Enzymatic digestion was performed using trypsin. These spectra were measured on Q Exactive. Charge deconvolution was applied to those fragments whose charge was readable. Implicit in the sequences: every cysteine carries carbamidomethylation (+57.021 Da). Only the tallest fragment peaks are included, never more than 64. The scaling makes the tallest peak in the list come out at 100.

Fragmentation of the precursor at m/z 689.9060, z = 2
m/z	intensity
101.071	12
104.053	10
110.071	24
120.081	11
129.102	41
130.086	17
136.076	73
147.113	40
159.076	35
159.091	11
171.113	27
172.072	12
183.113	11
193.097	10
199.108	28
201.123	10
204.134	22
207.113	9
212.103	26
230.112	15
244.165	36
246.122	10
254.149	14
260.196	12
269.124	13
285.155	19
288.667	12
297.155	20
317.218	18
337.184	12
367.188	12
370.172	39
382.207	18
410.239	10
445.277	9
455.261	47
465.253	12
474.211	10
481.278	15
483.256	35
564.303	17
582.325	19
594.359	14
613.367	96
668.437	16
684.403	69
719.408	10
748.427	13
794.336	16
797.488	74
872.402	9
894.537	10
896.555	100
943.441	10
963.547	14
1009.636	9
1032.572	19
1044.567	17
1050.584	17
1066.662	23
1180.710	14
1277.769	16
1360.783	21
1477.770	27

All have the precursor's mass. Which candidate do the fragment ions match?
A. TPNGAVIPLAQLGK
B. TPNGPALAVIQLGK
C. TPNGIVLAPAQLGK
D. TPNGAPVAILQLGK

TPNGIVLAPAQLGK, listed as C.

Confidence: high, 99%
Annotation:
mz,ion
101.071,imm Q
129.102,y1-H2O
130.086,y1-NH3
147.113,y1
171.113,a2
172.072,int(NG)
199.108,b2
204.134,y2
212.103,int(PN)
269.124,int(PNG)
285.155,a3
297.155,int(PAQ)
317.218,y3
370.172,b4
382.207,int(PNGI)
410.239,int(PAQL)
445.277,y4
455.261,a5
481.278,int(PNGIV)
483.256,b5
582.325,b6
594.359,int(PNGIVL)
613.367,y6
684.403,y7
797.488,y8
896.555,y9
1009.636,y10
1066.662,y11
1180.710,y12
1277.769,y13